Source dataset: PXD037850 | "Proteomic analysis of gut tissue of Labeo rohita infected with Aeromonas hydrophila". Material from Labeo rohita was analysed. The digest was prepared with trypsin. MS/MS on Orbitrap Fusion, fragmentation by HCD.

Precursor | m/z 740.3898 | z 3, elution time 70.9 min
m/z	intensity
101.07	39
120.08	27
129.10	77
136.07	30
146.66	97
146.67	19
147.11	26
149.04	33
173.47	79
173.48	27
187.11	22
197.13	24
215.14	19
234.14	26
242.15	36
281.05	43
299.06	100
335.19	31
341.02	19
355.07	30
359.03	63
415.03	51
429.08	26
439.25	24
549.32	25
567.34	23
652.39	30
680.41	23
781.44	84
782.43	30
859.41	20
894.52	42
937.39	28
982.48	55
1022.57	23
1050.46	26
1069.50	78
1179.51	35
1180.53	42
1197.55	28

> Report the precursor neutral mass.
The calculation (m/z − 1.00728) × 3 returns 2218.148 Da.

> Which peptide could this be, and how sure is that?
DVKPVIEIQQSGNDFTITSK
Reliability: very strong

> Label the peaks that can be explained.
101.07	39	immonium Q
120.08	27	immonium F
129.10	77	y1-H2O+
136.07	30	unassigned
146.66	97	unassigned
146.67	19	unassigned
147.11	26	y1+
149.04	33	unassigned
173.47	79	unassigned
173.48	27	unassigned
187.11	22	a2+
197.13	24	unassigned
215.14	19	unassigned
234.14	26	y2+
242.15	36	unassigned
281.05	43	unassigned
299.06	100	unassigned
335.19	31	y3+
341.02	19	unassigned
355.07	30	unassigned
359.03	63	unassigned
415.03	51	unassigned
429.08	26	unassigned
439.25	24	b8-NH3++
549.32	25	y5+
567.34	23	unassigned
652.39	30	b6+
680.41	23	unassigned
781.44	84	b7+
782.43	30	unassigned
859.41	20	unassigned
894.52	42	b8+
937.39	28	unassigned
982.48	55	y9+
1022.57	23	unassigned
1050.46	26	unassigned
1069.50	78	y10+
1179.51	35	unassigned
1180.53	42	y11-NH3+
1197.55	28	y11+

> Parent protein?
Fatty acid-binding protein 10-A, liver basic (H4Q32_017136, A0ABQ8LW35), residues 34 to 53.